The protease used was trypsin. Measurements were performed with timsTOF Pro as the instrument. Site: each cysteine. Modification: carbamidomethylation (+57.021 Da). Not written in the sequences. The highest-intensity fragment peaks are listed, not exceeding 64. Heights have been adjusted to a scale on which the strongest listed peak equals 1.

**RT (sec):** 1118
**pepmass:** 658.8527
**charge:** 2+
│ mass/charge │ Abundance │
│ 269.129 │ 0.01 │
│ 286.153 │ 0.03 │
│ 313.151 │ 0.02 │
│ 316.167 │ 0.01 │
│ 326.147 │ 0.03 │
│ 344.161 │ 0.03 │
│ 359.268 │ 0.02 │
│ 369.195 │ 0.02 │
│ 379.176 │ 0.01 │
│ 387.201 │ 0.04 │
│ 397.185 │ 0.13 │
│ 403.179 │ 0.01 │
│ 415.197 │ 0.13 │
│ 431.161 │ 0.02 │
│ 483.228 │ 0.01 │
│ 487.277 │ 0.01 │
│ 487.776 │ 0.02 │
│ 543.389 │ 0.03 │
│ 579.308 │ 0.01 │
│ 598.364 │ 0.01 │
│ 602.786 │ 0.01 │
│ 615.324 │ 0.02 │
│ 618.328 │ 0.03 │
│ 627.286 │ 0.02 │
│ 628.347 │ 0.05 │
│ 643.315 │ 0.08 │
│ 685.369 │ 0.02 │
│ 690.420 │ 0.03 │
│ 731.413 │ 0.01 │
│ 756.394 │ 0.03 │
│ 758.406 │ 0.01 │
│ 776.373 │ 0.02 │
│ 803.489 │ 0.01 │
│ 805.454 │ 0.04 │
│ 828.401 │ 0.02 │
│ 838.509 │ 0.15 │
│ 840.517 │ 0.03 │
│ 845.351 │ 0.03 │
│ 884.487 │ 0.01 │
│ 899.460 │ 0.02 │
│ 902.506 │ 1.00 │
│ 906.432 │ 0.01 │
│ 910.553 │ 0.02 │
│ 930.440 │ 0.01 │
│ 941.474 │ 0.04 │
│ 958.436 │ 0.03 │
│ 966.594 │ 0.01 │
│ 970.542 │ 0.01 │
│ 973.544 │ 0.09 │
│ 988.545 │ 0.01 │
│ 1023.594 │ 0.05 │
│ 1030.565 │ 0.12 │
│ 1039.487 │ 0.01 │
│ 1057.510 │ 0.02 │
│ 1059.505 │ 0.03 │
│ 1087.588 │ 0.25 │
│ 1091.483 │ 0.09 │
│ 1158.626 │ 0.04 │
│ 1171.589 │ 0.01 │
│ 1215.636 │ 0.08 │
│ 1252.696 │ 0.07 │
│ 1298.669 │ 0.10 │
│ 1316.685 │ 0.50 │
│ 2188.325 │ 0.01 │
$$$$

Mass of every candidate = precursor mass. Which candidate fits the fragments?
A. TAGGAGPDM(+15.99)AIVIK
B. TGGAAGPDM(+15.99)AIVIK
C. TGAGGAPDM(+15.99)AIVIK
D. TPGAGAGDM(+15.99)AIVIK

(C)
In terms of matched b and y ions, the counts are 12 for A, 12 for B, 16 for C and 8 for D.

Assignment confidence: 0.99
Assigned peaks:
269.129,b4-H2O
326.147,b5-H2O
344.161,b5
359.268,y3
387.201,a6
397.185,b6-H2O
415.197,b6
431.161,internal APDM(+15.99)
487.277,y9++
543.389,y5
643.315,internal PDM(+15.99)AIV
690.420,y6
805.454,y7
838.509,y8-CH4SO
845.351,b10
902.506,y8
930.440,a11
958.436,b11
973.544,y9
1023.594,y11-CH4SO
1030.565,y10
1039.487,b12-H2O
1057.510,b12
1087.588,y11
1158.626,y12
1215.636,y13